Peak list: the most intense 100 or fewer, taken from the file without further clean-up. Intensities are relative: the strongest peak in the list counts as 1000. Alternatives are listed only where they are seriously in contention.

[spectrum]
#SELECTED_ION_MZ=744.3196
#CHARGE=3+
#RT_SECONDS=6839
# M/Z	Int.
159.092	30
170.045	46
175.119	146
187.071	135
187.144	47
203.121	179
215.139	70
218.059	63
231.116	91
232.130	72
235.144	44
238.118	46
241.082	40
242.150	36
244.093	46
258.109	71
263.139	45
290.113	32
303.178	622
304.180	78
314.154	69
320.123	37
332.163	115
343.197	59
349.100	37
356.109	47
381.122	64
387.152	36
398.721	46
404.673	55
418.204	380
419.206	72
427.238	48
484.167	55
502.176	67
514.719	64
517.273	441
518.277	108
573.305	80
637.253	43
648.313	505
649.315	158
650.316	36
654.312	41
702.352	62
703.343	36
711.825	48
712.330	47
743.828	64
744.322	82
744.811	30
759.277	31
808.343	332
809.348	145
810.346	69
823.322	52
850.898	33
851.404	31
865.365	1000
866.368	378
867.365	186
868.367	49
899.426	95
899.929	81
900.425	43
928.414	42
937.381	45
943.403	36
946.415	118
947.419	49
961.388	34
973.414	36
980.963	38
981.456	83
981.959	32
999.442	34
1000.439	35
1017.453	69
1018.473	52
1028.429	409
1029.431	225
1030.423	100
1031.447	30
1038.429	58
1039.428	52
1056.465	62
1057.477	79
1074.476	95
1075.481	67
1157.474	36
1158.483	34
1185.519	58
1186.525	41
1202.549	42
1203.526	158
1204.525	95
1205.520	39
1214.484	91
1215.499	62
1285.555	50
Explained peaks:
- y1, 175.119
- y3, 303.178
- y4, 418.204
- y5, 517.273
- y6, 648.313
- y7, 808.343
- y7 2+, 404.673
- y8, 865.365
- y9, 1028.429
- y9 2+, 514.719
- y10, 1157.474
- y11, 1214.484
- b2, 231.116
- b3, 332.163
- b5, 573.305
- b6, 702.352
- b8, 946.415
- b9, 1017.453
- b10, 1074.476
- b11, 1203.526
- b3-H2O, 314.154
- b4-H2O, 427.238
- b8-H2O, 928.414
- b9-H2O, 999.442
- b9-NH3, 1000.439
- b10-H2O, 1056.465
- b11-H2O, 1185.519
- a2, 203.121
- precursor 3+, 744.322
- int DA, 187.071
- int TL-CO, 187.144
- int TL, 215.139
- int GC(+57.02), 218.059
- int LQ, 242.150
- int DAG, 244.093
- int QE, 258.109
- int TLQ, 343.197
- int GC(+57.02)M, 349.100
- int YGC(+57.02), 381.122
- int QEE, 387.152
- int QEED, 502.176
- y3 13C, 304.180
- y4 13C, 419.206
- y5 13C, 518.277
- y6 13C, 649.315
- y6 13C2, 650.316
- y7 13C, 809.348
- y7 13C2, 810.346
- y8 13C, 866.368
- y8 13C2, 867.365
- y8 13C3, 868.367
- b8 13C, 947.419
- y9 13C, 1029.431
- b10-H2O 13C, 1057.477
- b10 13C, 1075.481
- y10 13C, 1158.483
- b11-H2O 13C, 1186.525
- b11 13C, 1204.525
- b11 13C2, 1205.520
Plausible peptides: {"MVTLQEEDAGEYGC(+57.02)MVDGAR": "99%"}
Modifications: carbamidomethylation on C14
Formula: C90H143N25O35S3
Calculated monoisotopic mass: 2229.9341 Da
Mass error: +1.3 ppm
Share of listed intensity explained: 81%
Protein: Trem-like transcript 1 protein (TREML1, Q86YW5)
Location: 91-110
Observed mass: 2229.937 Da
Residues whose order the peaks leave open: M1-V2, L4-Q5, E7-D8, G18-A19

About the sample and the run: The sample was taken from Homo sapiens. Experimental condition: material: peripheral blood mononuclear cell nuclear extract; treatment: none (nuclear proteome); extract: nuclear extract, FASP digest; method: label-free, SAX fractionation; fraction: SAX pH 3. Ions fragmented via HCD.